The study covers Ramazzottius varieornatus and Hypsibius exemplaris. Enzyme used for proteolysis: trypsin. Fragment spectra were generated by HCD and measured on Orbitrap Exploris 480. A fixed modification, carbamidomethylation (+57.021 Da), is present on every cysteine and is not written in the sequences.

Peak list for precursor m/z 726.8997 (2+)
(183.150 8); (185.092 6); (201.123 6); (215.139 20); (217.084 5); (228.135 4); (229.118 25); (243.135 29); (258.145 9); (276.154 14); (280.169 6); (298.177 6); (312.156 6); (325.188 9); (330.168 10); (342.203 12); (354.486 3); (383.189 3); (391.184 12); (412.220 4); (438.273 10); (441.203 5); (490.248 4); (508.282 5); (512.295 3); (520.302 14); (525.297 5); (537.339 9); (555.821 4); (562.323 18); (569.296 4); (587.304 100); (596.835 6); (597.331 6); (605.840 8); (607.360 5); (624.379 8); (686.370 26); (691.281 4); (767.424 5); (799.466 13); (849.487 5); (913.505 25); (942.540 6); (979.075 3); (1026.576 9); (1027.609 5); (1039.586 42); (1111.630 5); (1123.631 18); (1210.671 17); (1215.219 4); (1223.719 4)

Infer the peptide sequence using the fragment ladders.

A neutral mass of 1451.785 Da follows from the precursor at m/z 726.8997 with charge 2+.

The y series goes from the C-terminus, and its starting value is water plus a proton (19.018):
y2 276.154: +257.136 = perhaps A + W, or E + K, or R + T (order unknown)
y3 391.184: +115.030 = D
y4 490.248: +99.064 = V
y5 587.304: +97.056 = P
y6 686.370: +99.066 = V
y7 799.466: +113.096 = L/I
y8 913.505: +114.039 = N
y9 1026.576: +113.071 = L/I
y10 1123.631: +97.055 = P
y11 1210.671: +87.040 = S
The last y ion falls 242.12 short of MH+, which corresponds to perhaps E + L/I, or K + N, or N + Q (order unknown)

b series, read from the N-terminus, starting from a proton (1.007):
b2 243.135: +242.128 = perhaps E + L/I, or K + N (order unknown)
b3 330.168: +87.033 = S
b? 767.424: +437.256 = a stretch that the mass alone does not identify

Result: <242.128>SPLNLVPVD<257.136>, incomplete where a mass is shown. Any L could be I.

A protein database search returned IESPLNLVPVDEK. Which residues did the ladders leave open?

The gap of 242.128 is IE, calculated 242.127.
The gap of 257.136 is EK, calculated 257.138.
Total: 1451.787 Da calculated, 1451.785 Da from the precursor.

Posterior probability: 0.99
Peaks accounted for: 185.092 -> int. SP; 215.139 -> a2; 217.084 -> int. ES; 228.135 -> int. LN; 243.135 -> b2; 258.145 -> y2-H2O; 276.154 -> y2; 280.169 -> int. SPL-H2O; 298.177 -> int. SPL; 312.156 -> b3-H2O; 325.188 -> int. PLN; 330.168 -> b3; 391.184 -> y3; 412.220 -> int. SPLN; 438.273 -> int. PLNL; 490.248 -> y4; 537.339 -> int. PLNLV; 562.323 -> y10^2; 569.296 -> y5-H2O; 587.304 -> y5; 596.835 -> y11-H2O^2; 597.331 -> y11-NH3^2; 605.840 -> y11^2; 686.370 -> y6; 767.424 -> b7; 799.466 -> y7; 849.487 -> b8-NH3; 913.505 -> y8; 1026.576 -> y9; 1123.631 -> y10; 1210.671 -> y11